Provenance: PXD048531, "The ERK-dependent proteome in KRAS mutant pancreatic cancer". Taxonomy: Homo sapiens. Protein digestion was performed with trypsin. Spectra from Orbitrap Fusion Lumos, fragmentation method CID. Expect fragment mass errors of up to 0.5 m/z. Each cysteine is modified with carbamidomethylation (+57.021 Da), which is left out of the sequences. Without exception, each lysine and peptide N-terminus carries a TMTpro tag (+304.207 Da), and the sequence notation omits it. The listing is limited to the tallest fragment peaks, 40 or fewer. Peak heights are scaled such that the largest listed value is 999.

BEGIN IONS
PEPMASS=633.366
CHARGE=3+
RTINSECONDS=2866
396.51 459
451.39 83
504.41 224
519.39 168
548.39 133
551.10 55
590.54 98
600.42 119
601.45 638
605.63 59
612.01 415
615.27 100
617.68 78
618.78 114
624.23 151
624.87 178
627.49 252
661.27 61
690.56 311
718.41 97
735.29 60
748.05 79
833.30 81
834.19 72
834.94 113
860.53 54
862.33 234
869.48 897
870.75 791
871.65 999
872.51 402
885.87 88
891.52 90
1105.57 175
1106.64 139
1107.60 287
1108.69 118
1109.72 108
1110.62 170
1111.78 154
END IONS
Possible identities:
- VDATAETDLAKR (confident)
Modifications: only the fixed ones | Molecular formula: C69[13C]14H142N18[15N]4O27 | Calculated mass: 1897.0766 Da | Intensity explained: 26% | Bond coverage: 5 of 11 | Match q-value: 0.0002 | From protein: Protein disulfide-isomerase A4 (PDIA4, P13667) | Taxon: Homo sapiens | Order taken from the database: A3-E6, T7-D8, L9-K11
Peaks accounted for:
396.51  y4++
504.41  y6++
519.39  b2
590.54  b3 or y2-NH3
627.49  parent-H2O+++
690.56  y10++
748.05  y11++
862.33  b11++
891.52  b6
1107.60  b8
1108.69  b8 iso1